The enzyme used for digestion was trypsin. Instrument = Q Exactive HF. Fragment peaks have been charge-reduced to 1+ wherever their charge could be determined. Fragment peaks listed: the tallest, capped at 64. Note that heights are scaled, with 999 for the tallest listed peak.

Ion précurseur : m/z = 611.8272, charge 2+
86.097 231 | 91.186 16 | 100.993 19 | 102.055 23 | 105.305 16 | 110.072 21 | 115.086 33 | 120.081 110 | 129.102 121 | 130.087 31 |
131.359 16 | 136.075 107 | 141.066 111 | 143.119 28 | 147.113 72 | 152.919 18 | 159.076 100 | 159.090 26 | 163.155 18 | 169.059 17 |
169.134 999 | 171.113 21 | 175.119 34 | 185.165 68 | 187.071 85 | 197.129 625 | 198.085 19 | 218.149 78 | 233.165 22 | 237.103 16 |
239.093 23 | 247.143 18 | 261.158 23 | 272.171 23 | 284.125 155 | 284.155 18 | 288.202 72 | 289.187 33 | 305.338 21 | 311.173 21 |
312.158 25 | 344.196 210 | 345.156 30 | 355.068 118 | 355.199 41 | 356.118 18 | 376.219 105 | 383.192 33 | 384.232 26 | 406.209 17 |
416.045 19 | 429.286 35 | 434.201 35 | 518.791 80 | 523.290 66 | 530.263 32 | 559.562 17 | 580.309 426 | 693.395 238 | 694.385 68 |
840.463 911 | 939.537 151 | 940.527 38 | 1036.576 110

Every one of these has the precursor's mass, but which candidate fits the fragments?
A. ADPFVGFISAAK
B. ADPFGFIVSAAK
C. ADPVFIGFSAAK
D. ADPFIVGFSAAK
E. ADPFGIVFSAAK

Option C: ADPVFIGFSAAK. Matched b and y ions: 11 for A, 9 for B, 15 for C, 11 for D and 10 for E.

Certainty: 0.99
Peak identities: 86.097 = imm(L/I), 120.081 = imm(F), 129.102 = y1-H2O, 130.087 = y1-NH3, 143.119 = int IG-CO, 147.113 = y1, 159.076 = a2, 169.059 = b2-H2O, 169.134 = int PV-CO, 171.113 = int IG, 187.071 = b2, 197.129 = int PV, 218.149 = y2, 233.165 = int FI-CO, 247.143 = int VF, 261.158 = int FI, 284.125 = b3, 289.187 = y3, 312.158 = int DPV, 344.196 = int PVF, 355.199 = a4, 376.219 = y4, 383.192 = b4, 518.791 = y10 2+, 523.290 = y5, 530.263 = b5, 580.309 = y6, 693.395 = y7, 840.463 = y8, 939.537 = y9, 1036.576 = y10